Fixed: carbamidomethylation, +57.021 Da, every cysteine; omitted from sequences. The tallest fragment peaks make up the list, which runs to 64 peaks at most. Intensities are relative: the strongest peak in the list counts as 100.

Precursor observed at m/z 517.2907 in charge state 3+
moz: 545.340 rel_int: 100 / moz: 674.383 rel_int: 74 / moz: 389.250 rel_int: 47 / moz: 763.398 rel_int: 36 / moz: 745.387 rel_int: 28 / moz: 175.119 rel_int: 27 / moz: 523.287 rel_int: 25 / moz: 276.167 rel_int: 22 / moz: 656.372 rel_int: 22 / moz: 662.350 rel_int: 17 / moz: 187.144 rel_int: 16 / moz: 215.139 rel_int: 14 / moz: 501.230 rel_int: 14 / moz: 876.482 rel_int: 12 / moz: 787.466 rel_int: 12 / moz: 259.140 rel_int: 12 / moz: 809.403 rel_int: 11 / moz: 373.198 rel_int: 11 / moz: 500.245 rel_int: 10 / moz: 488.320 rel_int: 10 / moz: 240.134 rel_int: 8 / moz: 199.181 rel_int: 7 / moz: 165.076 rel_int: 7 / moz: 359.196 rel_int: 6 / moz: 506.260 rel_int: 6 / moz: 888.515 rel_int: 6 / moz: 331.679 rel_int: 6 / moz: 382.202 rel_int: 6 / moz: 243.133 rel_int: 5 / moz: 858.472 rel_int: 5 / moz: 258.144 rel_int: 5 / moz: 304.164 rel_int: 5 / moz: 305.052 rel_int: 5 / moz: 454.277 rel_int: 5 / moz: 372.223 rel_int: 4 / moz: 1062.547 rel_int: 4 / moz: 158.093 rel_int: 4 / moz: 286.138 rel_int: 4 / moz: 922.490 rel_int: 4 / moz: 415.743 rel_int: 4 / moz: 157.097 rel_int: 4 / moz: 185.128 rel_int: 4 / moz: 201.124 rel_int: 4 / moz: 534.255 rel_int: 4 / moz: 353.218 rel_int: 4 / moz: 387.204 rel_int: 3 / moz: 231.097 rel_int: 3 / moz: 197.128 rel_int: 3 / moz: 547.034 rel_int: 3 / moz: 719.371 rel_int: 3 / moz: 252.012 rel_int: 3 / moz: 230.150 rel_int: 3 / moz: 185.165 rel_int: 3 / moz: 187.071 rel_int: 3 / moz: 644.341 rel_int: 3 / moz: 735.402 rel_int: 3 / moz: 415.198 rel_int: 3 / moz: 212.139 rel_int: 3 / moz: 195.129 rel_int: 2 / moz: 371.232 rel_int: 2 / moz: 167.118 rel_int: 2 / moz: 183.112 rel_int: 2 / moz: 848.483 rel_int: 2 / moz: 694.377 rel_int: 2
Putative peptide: KTEFK(fo)TLEGVITR (0.90)
PTMs: formylation on K5 | Monoisotopic mass: 1548.8512 Da | Mass error: -0.6 ppm | Share of listed intensity explained: 82% | Backbone bonds with an ion: 11 of 12 | Source protein: DNA repair protein RAD50 (RAD50, Q92878) | Protein's organism: Homo sapiens | Order not fixed by the main ion series: K1-T2
Fragment assignments: 157.10: int GV | 158.09: y1-NH3 | 175.12: y1 | 187.07: int EG | 187.14: int TL-CO | 195.13: y3 2+ | 197.13: int TL-H2O | 212.14: b2-H2O | 215.14: int TL | 230.15: b2 | 231.10: int TE | 240.13: int K(fo)T-H2O | 243.13: int LE | 258.14: int K(fo)T | 259.14: y2-NH3 | 276.17: y2 | 286.14: int EGV | 304.16: int FK(fo) | 331.68: b5 2+ | 353.22: int K(fo)TL-H2O | 359.20: b3 | 371.23: int K(fo)TL | 372.22: y3-NH3 | 373.20: b6-H2O 2+ | 382.20: b6 2+ | 389.25: y3 | 488.32: y4 | 506.26: b4 | 534.26: int TEFK(fo) | 545.34: y5 | 644.34: b5-H2O | 656.37: y6-H2O | 662.35: b5 | 674.38: y6 | 735.40: a6 | 745.39: b6-H2O | 763.40: b6 | 787.47: y7 | 848.48: a7 | 858.47: b7-H2O | 876.48: b7 | 888.52: y8 | 1062.55: b9

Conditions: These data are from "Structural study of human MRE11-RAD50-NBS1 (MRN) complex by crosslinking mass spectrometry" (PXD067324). The sample under study is from Homo sapiens. Experimental condition: material: purified recombinant MRN complex with ATM and DNA; strain: Expi293F (expression host); treatment: BS3 crosslinking with 80 bp dsDNA, ATP and ATM; extract: in-gel trypsin digest. Digestion was done with trypsin. Run on Orbitrap Exploris 480. Fragment m/z values are singly charged equivalents where a charge could be assigned, and as recorded otherwise.